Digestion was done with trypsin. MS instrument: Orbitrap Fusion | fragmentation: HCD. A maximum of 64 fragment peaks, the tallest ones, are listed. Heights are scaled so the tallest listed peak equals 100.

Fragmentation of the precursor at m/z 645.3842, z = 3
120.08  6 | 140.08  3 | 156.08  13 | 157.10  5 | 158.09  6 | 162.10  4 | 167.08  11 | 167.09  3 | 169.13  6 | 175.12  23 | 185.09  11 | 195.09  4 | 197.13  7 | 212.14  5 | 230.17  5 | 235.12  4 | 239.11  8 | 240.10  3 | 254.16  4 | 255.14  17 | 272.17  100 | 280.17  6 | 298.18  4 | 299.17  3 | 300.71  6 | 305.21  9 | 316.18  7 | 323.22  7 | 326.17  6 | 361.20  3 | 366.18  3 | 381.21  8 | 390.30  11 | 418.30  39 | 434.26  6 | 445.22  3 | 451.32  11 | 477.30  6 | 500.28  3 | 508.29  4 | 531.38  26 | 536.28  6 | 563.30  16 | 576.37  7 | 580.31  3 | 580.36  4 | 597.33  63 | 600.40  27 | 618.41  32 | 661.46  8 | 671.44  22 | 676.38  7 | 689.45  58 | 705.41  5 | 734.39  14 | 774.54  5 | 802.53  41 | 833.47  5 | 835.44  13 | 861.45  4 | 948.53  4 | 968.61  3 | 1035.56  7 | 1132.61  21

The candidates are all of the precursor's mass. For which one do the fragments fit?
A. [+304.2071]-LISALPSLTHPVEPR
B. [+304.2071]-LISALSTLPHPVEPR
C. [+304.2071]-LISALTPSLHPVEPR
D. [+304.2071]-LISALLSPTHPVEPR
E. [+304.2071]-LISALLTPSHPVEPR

Choice A, [+304.2071]-LISALPSLTHPVEPR. b and y ion matches: 15 for A, 12 for B, 12 for C, 13 for D and 12 for E.

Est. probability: 0.99
Peak identities: 175.12: y1+ +R; 272.17: y2+ +P; 500.28: y4+ +VE; 597.33: y5+ +P; 299.17: y5++; 734.39: y6+ +H; 835.44: y7+ +T; 948.53: y8+ +L; 1035.56: y9+ +S; 1132.61: y10+ +P; 418.30: b1+ +[+304.2071]-L; 531.38: b2+ +I; 618.41: b3+ +S; 689.45: b4+ +A; 802.53: b5+ +L; 158.09: y1-NH3+; 254.16: y2-H2O+; 255.14: y2-NH3+; 580.31: y5-NH3+; 600.40: b3-H2O+; 671.44: b4-H2O+; 968.61: b7-H2O+; 390.30: a1+; 661.46: a4+; 774.54: a5+; 157.10: int. PS-CO; 167.08: int. PS-H2O; 169.13: int. PV-CO; 185.09: int. PS; 197.13: int. PV; 235.12: int. HP; 239.11: int. TH; 280.17: int. LPS-H2O; 298.18: int. LPS; 326.17: int. PVE; 536.28: int. PSLTH; 305.21: cleaved tag